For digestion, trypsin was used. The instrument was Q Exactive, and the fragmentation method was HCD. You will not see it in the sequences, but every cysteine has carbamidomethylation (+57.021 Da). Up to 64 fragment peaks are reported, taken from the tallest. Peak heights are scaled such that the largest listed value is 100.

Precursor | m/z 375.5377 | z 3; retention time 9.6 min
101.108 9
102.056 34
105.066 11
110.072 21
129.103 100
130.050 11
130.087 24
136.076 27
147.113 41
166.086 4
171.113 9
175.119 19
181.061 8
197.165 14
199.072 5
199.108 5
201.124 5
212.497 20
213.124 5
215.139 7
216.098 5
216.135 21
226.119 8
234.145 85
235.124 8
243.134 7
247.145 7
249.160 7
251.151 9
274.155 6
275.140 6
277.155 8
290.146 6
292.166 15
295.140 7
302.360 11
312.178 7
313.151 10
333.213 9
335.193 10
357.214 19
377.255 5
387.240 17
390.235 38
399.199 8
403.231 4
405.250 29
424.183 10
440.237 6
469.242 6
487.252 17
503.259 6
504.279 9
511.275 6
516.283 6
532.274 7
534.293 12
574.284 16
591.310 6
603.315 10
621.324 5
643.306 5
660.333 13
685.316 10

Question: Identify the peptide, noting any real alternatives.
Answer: KYLESNGVSK [secure]

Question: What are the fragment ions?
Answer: 147.11 [y1]; 234.15 [y2]; 333.21 [y3]; 390.24 [y4]; 504.28 [y5]; 591.31 [y6]; 292.17 [b2]; 405.25 [b3]; 534.29 [b4]; 621.32 [b5]; 129.10 [y1-H2O]; 130.09 [y1-NH3]; 216.14 [y2-H2O]; 487.25 [y5-NH3]; 574.28 [y6-NH3]; 274.16 [b2-H2O]; 275.14 [b2-NH3]; 387.24 [b3-H2O]; 516.28 [b4-H2O]; 603.32 [b5-H2O]; 101.11 [a1]; 377.26 [a3]; 215.14 [LE-CO internal]; 243.13 [LE internal]; 249.16 [YL-CO internal]; 277.16 [YL internal]; 102.06 [imm. E]; 136.08 [imm. Y]